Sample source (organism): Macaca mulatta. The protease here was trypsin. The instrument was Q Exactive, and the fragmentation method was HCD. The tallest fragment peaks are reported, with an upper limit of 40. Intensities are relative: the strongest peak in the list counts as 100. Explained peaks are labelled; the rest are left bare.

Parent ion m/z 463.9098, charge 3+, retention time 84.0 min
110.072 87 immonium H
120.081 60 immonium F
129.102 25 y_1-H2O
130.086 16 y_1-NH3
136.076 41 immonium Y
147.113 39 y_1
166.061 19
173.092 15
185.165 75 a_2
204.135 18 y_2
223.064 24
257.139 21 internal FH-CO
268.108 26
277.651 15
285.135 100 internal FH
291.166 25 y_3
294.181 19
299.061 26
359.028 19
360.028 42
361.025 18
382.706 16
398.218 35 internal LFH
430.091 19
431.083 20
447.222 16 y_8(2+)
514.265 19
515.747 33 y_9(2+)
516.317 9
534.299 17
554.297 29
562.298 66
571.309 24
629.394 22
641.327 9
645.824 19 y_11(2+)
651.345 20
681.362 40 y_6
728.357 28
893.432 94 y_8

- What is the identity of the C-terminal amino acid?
  It is lysine (K).

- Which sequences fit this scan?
  VLFHPDYNISGK
Conf.: 0.99
Other possibilities: none in contention

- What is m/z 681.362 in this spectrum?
  You are looking at y_6 at m/z 681.362, which corresponds to the last 6 residues (YNISGK), charge 1+.